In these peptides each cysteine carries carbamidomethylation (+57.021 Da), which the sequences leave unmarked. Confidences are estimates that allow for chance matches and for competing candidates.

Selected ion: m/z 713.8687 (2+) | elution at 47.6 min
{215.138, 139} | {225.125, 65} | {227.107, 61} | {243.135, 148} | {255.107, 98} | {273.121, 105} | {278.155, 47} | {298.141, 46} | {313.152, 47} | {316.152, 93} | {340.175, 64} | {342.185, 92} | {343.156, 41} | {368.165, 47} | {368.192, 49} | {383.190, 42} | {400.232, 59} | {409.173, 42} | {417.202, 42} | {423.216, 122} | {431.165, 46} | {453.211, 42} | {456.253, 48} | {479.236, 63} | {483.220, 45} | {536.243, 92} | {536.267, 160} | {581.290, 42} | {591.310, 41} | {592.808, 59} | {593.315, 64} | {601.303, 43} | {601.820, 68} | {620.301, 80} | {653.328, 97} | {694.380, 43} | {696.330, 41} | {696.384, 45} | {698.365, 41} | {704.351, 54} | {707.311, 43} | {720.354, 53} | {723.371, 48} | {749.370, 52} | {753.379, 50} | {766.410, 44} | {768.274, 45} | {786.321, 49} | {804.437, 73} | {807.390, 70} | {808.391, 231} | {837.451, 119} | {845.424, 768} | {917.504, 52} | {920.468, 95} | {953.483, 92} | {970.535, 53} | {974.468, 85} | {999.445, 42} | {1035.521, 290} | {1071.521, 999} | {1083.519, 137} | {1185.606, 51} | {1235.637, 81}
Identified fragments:
  400.23 y3 +PQR
  601.30 y5 +NS
  845.42 y7 +PF
  423.22 y7++
  974.47 y8 +E
  1071.52 y9 +P
  536.27 y9++
  592.81 y10++ +L
  243.14 b2 +EL
  225.13 b2-H2O
  215.14 a2
  313.15 int SPQ
  593.32 y10++ 13C
Peptide: ELLPEPFNSPQR
Assignment confidence: near certain
Alternatives: none in contention
Mods: none
Theoretical neutral mass: 1425.7252 Da
Precursor mass error: -1.7 ppm
Explained intensity: 44%
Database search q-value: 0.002
Neutral mass: 1425.723 Da
Residues the ladder does not order: E1-L2, P6-F7, N8-S9, P10-R12
Apparently also in the isolation window: AGNVDMALSLYDR, 2+, precursor 712.84. Ions: y3 453.21, y5 653.33, y6 766.41, y7 837.45, y9 1083.52

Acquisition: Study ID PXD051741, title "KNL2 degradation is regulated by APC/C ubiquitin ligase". This one is from Arabidopsis thaliana. Sample details: extract: IgG bead affinity purification, in-gel tryptic digest. Protein cleavage by trypsin. The instrument in this experiment was maXis.